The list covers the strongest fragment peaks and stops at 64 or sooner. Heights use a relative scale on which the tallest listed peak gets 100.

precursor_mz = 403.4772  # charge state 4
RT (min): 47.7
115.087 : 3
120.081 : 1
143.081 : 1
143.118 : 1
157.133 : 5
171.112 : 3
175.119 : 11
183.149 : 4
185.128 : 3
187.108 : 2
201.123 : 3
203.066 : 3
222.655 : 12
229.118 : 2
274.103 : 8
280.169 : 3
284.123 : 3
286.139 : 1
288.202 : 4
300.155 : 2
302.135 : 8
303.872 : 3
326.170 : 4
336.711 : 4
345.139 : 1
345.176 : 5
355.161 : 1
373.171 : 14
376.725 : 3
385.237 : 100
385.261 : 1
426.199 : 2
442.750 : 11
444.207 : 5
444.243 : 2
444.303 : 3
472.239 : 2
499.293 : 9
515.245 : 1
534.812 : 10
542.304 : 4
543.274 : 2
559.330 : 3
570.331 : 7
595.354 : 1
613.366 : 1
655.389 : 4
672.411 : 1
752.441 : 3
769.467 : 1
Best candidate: VSDAVAALDPLDLRR, 99%
Theoretical neutral mass: 1609.8788 Da
Mass error: +0.6 ppm
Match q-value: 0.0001
Taxon: Homo sapiens
Neutral mass: 1609.880 Da
Residues the ladder does not order: V1-S2, L13-R14
Matched peaks:
int AA-CO 115.087
int AA 143.081
int AV-CO 143.118
int AL-CO 157.133
int AV 171.112
y1 175.119
int AL 185.128
b2 187.108
int LD-CO 201.123
int SD 203.066
y3(2+) 222.655
int LD 229.118
int SDA 274.103
y4(2+) 280.169
b3-H2O 284.123
int DAV 286.139
int ALD 300.155
b3 302.135
int LDP 326.170
y5(2+) 336.711
a4 345.176
b4-H2O 355.161
b4 373.171
y6-NH3(2+) 376.725
y6(2+) 385.237
y7(2+) 442.750
a5 444.243
y3 444.303
b5 472.239
y8(2+) 499.293
y9(2+) 534.812
y4-NH3 542.304
b6 543.274
y4 559.330
y10(2+) 570.331
int PLDLR 595.354
y12(2+) 655.389
y5 672.411
y6-NH3 752.441
y6 769.467

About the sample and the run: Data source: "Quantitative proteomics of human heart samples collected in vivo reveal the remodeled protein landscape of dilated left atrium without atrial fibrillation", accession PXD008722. The sample is from Homo sapiens. Sample details: material: right atrium biopsy; clinical group: mitral valve regurgitation; fraction: 7. The protein sample was treated with trypsin for digestion. How were the spectra acquired? On Q Exactive, using HCD.